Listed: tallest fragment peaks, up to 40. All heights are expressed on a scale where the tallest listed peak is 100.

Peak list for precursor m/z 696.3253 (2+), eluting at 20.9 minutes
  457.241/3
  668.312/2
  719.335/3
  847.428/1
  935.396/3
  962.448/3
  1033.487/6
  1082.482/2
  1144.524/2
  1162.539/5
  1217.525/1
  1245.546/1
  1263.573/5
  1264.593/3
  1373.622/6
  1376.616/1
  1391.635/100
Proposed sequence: GATEADKFDFYK (0.99)
Calculated monoisotopic mass: 1390.6405 Da
Intensity explained: 91%
Bonds covered: 9 of 11
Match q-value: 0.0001
Protein match: 26S proteasome regulatory subunit 6B homolog (PDIGIT_LOCUS11577, A0A9W4XNI8)
Protein positions: 410-421
Species: Periconia digitata
Observed mass: 1390.636 Da
Residues the ladder does not order: G1-A2, F8-D9
Peak annotations:
  457.241/3 = y3
  668.312/2 = unknown
  719.335/3 = y5
  847.428/1 = y6
  935.396/3 = b9
  962.448/3 = y7
  1033.487/6 = y8
  1082.482/2 = b10
  1144.524/2 = y9-H2O
  1162.539/5 = y9
  1217.525/1 = unknown
  1245.546/1 = b11
  1263.573/5 = y10
  1264.593/3 = unknown
  1373.622/6 = unknown
  1376.616/1 = unknown
  1391.635/100 = parent

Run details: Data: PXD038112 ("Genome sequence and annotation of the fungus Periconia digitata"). Sampled organism(s): Periconia digitata. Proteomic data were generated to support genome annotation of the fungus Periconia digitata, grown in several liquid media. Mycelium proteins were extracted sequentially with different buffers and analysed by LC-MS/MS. Sample details: strain: Y3 (CNCM I-4278); material: mycelium. Protein digestion was performed with trypsin. The experiment used timsTOF Pro as its mass spectrometer.